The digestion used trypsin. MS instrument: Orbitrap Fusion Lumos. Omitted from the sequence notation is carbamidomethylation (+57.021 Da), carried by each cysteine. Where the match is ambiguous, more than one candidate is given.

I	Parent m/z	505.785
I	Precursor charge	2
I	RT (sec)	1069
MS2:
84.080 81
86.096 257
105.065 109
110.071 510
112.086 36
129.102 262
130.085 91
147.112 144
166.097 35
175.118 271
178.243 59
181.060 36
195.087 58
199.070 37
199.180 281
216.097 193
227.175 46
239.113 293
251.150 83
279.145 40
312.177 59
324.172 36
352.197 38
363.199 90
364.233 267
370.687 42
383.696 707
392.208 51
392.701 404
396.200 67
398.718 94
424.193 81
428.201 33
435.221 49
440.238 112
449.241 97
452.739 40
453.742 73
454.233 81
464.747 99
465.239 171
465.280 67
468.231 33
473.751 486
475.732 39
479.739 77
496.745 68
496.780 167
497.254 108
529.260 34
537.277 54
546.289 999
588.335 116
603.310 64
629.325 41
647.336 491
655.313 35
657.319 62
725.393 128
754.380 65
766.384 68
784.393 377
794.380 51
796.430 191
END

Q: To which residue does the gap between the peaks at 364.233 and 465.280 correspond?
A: Measured gap 101.047 versus residue mass 101.048: a match to threonine (T).

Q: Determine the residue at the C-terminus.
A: R = arginine.

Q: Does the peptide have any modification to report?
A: No, there is none to report.

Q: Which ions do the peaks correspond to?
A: 175.118 = y(1) +R, 312.177 = y(2) +H, 449.241 = y(3) +H, 546.289 = y(4) +P, 647.336 = y(5) +T, 324.172 = y(5)^2, 784.393 = y(6) +H, 392.701 = y(6)^2, 227.175 = b(2) +II, 364.233 = b(3) +H, 465.280 = b(4) +T, 529.260 = y(4)-NH3, 629.325 = y(5)-H2O, 766.384 = y(6)-H2O, 383.696 = y(6)-H2O^2, 440.238 = y(7)-H2O^2, 199.180 = a(2), 496.780 = prec-H2O^2, 239.113 = internal-HT, 251.150 = internal-IH, 352.197 = internal-IHT, 86.096 = imm. L/I, 110.071 = imm. H, 112.086 = imm. R-NH3

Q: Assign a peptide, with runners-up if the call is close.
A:
1) IIHTPHHR 99%
Apparently also in the isolation window: SQAHIEAGAK, charge 2, m/z 506.26; its peaks: 147.112 = y(1), 216.097 = b(2), 424.193 = b(4), 537.277 = b(5), 588.335 = y(6), 725.393 = y(7), 794.380 = b(8), 796.430 = y(8)